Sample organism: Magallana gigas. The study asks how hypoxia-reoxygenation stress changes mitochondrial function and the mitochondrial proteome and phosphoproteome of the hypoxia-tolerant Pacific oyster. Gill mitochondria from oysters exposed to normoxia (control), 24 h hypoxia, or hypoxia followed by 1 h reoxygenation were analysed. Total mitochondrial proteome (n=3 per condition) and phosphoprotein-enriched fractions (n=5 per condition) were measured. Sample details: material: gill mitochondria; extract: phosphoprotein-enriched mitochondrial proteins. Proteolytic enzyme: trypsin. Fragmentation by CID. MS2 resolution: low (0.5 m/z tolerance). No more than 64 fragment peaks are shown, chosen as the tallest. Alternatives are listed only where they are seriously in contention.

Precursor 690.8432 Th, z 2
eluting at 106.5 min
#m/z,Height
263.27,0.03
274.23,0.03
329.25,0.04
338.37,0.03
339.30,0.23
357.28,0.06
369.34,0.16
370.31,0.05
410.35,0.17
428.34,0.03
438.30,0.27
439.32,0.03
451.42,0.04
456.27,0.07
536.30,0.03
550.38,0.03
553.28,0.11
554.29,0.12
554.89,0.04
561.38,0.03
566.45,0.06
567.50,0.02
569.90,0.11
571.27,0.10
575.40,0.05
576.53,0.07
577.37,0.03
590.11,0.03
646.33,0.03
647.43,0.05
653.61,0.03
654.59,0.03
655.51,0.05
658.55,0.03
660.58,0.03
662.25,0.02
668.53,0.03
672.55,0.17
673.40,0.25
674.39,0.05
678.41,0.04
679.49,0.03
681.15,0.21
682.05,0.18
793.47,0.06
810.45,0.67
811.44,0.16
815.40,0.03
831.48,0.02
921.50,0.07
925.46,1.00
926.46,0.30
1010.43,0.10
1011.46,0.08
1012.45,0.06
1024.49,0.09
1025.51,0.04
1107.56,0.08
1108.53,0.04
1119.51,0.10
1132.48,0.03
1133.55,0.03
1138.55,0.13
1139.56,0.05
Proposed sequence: EINVDPFQSGFK 0.99
Modified residues: none; Monoisotopic mass: 1379.6721 Da; Error: -0.2 ppm; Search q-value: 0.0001; Observed mass: 1379.672 Da; Order not fixed by the main ion series: E1-I2, P6-F7, Q8-K12
Ions assigned: a3 329.25 | b3-H2O 339.30 | a4 428.34 | y4 or b4-H2O 438.30 | b4 456.27 | b5-H2O 553.28 | b5-NH3 554.29 | y5 566.45 | y5+i 567.50 | y10²⁺ 569.90 | b5 571.27 | y7-NH3 793.47 | y7 810.45 | y7+i 811.44 | b7 815.40 | y8 925.46 | y9 1024.49 | y9+i 1025.51 | y10 1138.55 | y10+i 1139.56